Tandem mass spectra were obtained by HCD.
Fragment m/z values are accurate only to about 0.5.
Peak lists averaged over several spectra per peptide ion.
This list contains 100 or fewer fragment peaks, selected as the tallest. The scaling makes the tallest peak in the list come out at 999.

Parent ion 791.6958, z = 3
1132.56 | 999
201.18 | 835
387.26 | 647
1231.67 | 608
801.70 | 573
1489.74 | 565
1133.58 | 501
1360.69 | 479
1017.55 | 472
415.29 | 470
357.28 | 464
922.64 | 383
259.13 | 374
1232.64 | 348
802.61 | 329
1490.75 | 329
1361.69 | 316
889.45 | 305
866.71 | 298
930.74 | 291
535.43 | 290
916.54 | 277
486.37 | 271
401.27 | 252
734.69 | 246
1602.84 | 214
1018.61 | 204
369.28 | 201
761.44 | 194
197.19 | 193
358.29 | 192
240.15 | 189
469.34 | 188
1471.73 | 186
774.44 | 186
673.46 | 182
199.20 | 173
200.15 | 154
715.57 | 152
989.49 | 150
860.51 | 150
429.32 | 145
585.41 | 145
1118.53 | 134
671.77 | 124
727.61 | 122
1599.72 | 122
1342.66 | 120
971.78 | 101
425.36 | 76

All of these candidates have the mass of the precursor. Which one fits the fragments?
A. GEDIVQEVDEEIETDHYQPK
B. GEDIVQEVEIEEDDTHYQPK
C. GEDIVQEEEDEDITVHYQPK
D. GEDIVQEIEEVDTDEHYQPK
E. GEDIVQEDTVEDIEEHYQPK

D, sequence GEDIVQEIEEVDTDEHYQPK. How many b and y ions does each candidate match? 7 for A, 8 for B, 6 for C, 13 for D and 7 for E.

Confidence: 99%
Peak annotations: y4 (535.43) | y6 2+ (401.27) | y7 (916.54) | y8 (1017.55) | y9 (1132.56) | y10 (1231.67) | y11 (1360.69) | y12 (1489.74) | y13 (1602.84) | y14 2+ (866.71) | y15 2+ (930.74) | b4 (415.29) | y11-H2O (1342.66) | y12-H2O (1471.73) | a4 (387.26) | a5 (486.37) | y13 2+ or y6 (801.70) | y8 13C (1018.61) | y9 13C (1133.58) | y10 13C (1232.64) | y11 13C (1361.69) | y12 13C (1490.75)